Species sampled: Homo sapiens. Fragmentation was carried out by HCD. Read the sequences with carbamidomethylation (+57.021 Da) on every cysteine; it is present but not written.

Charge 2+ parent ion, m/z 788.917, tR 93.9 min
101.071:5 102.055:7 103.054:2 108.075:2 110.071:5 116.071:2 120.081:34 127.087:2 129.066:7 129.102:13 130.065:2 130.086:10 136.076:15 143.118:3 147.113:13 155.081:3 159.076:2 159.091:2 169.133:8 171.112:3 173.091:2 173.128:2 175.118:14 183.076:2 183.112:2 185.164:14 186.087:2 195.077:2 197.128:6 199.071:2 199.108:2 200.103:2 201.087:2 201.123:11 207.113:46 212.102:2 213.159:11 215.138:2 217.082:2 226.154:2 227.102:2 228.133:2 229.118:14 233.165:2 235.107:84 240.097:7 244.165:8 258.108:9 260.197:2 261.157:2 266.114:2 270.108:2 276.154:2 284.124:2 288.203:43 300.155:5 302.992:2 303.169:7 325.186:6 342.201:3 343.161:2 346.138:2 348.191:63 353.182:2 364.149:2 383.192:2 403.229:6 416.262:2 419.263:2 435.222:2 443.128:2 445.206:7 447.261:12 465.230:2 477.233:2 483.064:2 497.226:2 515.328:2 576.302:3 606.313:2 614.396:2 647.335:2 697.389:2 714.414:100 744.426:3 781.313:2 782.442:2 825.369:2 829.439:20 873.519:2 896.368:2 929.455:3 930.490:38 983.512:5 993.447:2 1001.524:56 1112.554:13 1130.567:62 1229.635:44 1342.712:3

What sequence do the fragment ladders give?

In neutral form, the 2+ precursor at m/z 788.917 has a mass of 1575.819 Da.

Starting from water plus a proton (19.018), the y series reads from the C-terminus:
y1 175.118: +156.100 = R
y2 288.203: +113.085 = L/I
y3 403.229: +115.026 = D
y ion 714.414: +311.185 = a gap that this step does not resolve
y ion 829.439: +115.025 = D
y ion 930.490: +101.051 = T
y ion 1001.524: +71.034 = A
y ion 1130.567: +129.043 = E
y ion 1229.635: +99.068 = V
y ion 1342.712: +113.077 = L/I
Whole peptide (MH+) minus the last y ion: 234.11 = a mass that would fit A + Y, or F + S, or H + P

b series, reading in from the N-terminus, initial value a proton (1.007):
b2 235.107: +234.100 = a mass that would fit A + Y, or F + S, or H + P
b3 348.191: +113.084 = L/I
b4 447.261: +99.070 = V
b5 576.302: +129.041 = E
b6 647.335: +71.033 = A

The steps fix <gap 234.100>LVEATD<gap 311.185>DLR, where a mass stands for residues that they leave open. Each L may be isoleucine.

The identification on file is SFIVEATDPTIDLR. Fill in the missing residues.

- SF: calculated 234.100, observed 234.100
- PTI: calculated 311.185, observed 311.185
Total: 1575.814 Da calculated, 1575.819 Da from the precursor.

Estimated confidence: 99%
Identified fragments: immonium E = 102.06 | immonium F = 120.08 | int. AT-H2O = 155.08 | int. PT-CO = 171.11 | int. AT = 173.09 | y1+ = 175.12 | int. EA-H2O = 183.08 | int. IV-CO = 185.16 | int. TI-H2O = 197.13 | int. TD-H2O = 199.07 | int. PT = 199.11 | int. EA = 201.09 | int. VE-CO = 201.12 | a2+ = 207.11 | int. IV = 213.16 | int. TI = 215.14 | int. TD = 217.08 | int. VE = 229.12 | int. FI-CO = 233.17 | b2+ = 235.11 | int. FI = 261.16 | y2+ = 288.20 | int. VEA = 300.16 | int. IVE = 342.20 | b3+ = 348.19 | y3+ = 403.23 | a4+ = 419.26 | b4+ = 447.26 | b5+ = 576.30 | y11-H2O++ = 606.31 | b6+ = 647.34 | y6-NH3+ = 697.39 | y6+ = 714.41 | y7+ = 829.44 | y8+ = 930.49 | y9-H2O+ = 983.51 | y9+ = 1001.52 | y10-H2O+ = 1112.55 | y10+ = 1130.57 | y11+ = 1229.64 | y12+ = 1342.71